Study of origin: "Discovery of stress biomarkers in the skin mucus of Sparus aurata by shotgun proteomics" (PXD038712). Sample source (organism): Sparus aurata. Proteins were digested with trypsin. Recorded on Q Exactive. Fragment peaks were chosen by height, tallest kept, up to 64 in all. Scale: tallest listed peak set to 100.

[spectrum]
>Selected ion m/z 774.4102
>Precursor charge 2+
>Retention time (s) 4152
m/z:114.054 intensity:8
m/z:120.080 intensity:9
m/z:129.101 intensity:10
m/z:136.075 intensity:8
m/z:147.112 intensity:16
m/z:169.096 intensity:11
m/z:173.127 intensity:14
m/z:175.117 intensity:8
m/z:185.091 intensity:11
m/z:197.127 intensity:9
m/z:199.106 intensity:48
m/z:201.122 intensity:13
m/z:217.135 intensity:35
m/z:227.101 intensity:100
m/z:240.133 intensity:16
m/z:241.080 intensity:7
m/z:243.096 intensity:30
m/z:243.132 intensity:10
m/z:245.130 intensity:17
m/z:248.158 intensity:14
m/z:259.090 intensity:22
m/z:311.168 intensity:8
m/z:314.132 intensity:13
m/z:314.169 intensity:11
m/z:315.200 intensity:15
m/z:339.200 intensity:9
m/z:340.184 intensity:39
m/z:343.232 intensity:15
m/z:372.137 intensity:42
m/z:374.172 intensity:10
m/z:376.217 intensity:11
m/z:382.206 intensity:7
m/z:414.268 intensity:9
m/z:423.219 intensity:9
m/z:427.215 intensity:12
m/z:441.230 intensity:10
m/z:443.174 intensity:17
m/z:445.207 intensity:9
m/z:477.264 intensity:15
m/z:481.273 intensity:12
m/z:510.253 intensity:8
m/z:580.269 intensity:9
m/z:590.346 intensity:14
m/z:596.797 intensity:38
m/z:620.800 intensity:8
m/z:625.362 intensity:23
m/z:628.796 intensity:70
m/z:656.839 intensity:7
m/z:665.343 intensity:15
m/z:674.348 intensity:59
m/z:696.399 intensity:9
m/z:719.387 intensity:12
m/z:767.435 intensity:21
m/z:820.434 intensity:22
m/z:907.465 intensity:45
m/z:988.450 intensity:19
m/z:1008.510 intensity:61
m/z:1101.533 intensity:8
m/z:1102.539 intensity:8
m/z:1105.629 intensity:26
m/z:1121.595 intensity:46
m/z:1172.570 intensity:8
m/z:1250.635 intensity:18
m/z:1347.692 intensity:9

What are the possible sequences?
(ac)-AEEAPAAVAAPAAAPAK - 0.99

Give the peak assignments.
* 114.054 = b1
* 129.101 = y1-H2O
* 147.112 = y1
* 201.122 = y2-NH3
* 243.096 = b2
* 315.200 = y3
* 372.137 = b3
* 443.174 = b4
* 625.362 = y7
* 696.399 = y8
* 767.435 = y9
* 1105.629 = y13

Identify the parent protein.
Histone H1 (A0A671WRX3), residues 2 to 18.

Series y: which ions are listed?
y1, y3, y7, y8, y9 and y13.

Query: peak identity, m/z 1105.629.
The m/z 1105.629 peak is y13, meaning the last 13 residues (PAAVAAPAAAPAK), charge 1+.

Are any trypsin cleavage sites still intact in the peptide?
No missed cleavages.